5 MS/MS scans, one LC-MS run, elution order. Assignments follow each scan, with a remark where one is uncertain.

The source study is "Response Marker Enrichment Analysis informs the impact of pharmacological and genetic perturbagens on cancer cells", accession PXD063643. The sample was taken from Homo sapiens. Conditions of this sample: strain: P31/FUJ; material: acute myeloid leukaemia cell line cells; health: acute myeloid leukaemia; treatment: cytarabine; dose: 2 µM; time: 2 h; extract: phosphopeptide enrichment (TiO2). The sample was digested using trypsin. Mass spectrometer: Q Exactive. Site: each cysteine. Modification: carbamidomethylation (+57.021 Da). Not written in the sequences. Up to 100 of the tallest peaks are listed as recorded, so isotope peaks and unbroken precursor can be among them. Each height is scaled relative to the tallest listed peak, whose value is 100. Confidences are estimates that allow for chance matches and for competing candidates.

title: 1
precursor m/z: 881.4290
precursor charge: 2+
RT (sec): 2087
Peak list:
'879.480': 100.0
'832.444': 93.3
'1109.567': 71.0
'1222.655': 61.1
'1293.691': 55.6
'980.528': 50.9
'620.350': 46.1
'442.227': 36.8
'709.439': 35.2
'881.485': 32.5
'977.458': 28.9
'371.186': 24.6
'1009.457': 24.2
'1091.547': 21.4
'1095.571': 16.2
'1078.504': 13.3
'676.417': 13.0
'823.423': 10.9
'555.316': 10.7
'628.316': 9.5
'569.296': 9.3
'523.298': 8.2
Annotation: y8 = 977.46, y9 = 1078.50, b4 = 371.19, b5 = 442.23, b6 = 555.32, b11 = 1095.57, y5-H3PO4 = 569.30, y8-H3PO4 = 879.48, y9-H3PO4 = 980.53, y10-H3PO4 = 1109.57, y11-H3PO4 = 1222.66, y12-H3PO4 = 1293.69, prec-H3PO4^2 = 832.44
Best match: DALAALETPGRPS(ph)QQK, probability 90%
Mods: phosphorylation on S13
Protein's organism: Homo sapiens

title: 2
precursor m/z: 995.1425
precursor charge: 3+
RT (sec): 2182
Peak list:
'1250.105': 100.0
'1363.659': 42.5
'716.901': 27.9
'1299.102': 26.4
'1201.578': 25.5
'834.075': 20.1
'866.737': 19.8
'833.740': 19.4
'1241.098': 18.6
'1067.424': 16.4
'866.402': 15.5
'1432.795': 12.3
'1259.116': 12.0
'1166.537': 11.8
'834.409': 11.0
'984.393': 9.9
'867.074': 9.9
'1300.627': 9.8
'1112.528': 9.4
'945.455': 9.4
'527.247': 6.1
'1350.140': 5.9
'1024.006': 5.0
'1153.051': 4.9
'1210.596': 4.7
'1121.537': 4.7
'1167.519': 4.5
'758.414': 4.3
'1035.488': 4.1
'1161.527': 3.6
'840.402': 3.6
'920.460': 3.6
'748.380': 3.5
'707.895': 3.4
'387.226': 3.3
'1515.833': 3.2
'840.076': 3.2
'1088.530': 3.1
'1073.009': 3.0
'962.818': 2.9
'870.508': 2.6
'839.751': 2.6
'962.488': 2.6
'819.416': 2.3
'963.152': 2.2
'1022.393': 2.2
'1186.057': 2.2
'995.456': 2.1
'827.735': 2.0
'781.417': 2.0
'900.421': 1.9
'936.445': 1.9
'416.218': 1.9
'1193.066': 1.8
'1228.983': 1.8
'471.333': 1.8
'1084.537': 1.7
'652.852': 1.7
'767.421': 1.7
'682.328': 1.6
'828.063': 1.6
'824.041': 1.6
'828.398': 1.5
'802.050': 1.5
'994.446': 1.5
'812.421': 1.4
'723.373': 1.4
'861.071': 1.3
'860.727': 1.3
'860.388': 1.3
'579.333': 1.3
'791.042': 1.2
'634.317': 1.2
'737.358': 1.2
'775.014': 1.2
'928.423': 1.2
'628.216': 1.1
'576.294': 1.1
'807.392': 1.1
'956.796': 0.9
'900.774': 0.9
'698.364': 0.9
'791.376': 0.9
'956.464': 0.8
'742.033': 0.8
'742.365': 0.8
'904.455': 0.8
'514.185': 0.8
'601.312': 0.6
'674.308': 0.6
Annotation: y7 = 870.51, y12 = 1432.80, y12^2 = 716.90, y18^2 = 1073.01, y22^2 = 1299.10, b4 = 387.23, y12-H2O^2 = 707.90, y13-H3PO4 = 1515.83, y13-H3PO4^2 = 758.41, y19-H3PO4^2 = 1088.53, y20-H3PO4^2 = 1153.05, y21-H3PO4^2 = 1201.58, y22-H3PO4^2 = 1250.11, y23-H3PO4^2 = 1300.63, prec-H3PO4^3 = 962.49, prec-H3PO4^3 13C = 962.82, prec-H3PO4^3 13C2 = 963.15
Best match: VSVTPPEESQNSDT(ph)PPRPDRLPLDEK, probability 65%; alternatively VSVTPPEES(ph)QNSDTPPRPDRLPLDEK, probability 10%; alternatively VSVTPPEESQNS(ph)DTPPRPDRLPLDEK, probability 10%
These differ only in where the modification sits.
Protein's organism: Homo sapiens

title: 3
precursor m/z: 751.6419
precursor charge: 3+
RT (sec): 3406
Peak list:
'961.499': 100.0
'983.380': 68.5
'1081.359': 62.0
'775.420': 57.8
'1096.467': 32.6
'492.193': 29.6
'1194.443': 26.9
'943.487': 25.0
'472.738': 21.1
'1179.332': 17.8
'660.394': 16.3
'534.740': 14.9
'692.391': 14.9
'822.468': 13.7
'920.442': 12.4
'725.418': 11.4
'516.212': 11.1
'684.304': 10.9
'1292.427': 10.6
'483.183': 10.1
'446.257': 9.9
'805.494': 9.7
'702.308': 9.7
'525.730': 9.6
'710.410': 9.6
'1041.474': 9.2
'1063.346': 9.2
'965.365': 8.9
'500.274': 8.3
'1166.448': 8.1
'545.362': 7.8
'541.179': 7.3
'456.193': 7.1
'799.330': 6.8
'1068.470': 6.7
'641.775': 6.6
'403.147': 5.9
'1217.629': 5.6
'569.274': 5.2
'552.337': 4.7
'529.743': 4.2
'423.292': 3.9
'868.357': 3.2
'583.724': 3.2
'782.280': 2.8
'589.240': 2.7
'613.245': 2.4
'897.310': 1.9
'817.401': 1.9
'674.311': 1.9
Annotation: y5 = 545.36, y6 = 660.39, y7 = 775.42, y8 = 961.50, b7 = 782.28, b8 = 897.31, b10 = 1179.33, b11 = 1292.43, y8-H2O = 943.49, y8-NH3^2 = 472.74, b6-H3PO4 = 569.27, b7-H3PO4 = 684.30, b8-H3PO4 = 799.33, b10-H3PO4 = 1081.36, b10-H3PO4^2 = 541.18, b11-H3PO4 = 1194.44, int. DDTA = 403.15
Best match: RGTGQS(ph)DDS(ph)DIWDDTALIK, probability 55%; alternatively RGT(ph)GQSDDS(ph)DIWDDTALIK, probability 35%
These differ only in where the modification sits.
Protein's organism: Homo sapiens

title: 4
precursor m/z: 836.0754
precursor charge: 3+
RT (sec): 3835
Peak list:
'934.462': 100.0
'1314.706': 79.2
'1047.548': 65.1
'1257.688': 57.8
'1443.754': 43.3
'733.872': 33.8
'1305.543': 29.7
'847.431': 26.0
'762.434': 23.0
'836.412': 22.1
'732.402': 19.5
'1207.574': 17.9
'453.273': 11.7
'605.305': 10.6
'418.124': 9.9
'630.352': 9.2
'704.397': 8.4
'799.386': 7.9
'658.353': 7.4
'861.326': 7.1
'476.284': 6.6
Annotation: y6 = 732.40, y7 = 847.43, y8 = 934.46, y9 = 1047.55, y11 = 1257.69, y12 = 1314.71, y13 = 1443.75, y4-H2O = 476.28, int. PIIE = 453.27
Best match: DQST(ph)PIIEVEGPLLSDTHVTFK, probability 65%; alternatively DQS(ph)TPIIEVEGPLLSDTHVTFK, probability 25%
These differ only in where the modification sits.
Protein's organism: Homo sapiens

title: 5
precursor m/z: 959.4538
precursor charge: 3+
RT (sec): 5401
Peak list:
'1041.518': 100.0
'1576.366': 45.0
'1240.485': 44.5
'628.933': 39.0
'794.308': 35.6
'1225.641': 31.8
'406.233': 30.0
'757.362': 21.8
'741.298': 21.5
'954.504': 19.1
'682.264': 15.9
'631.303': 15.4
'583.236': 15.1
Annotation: y4 = 406.23, y9 = 954.50, y10 = 1041.52, y12 = 1225.64
Best match: NADDLEVS(ph)SDIIEAVAISSNSFITTGK, probability 30%; alternatively NADDLEVSS(ph)DIIEAVAISSNSFITTGK, probability 25%
These differ only in where the modification sits.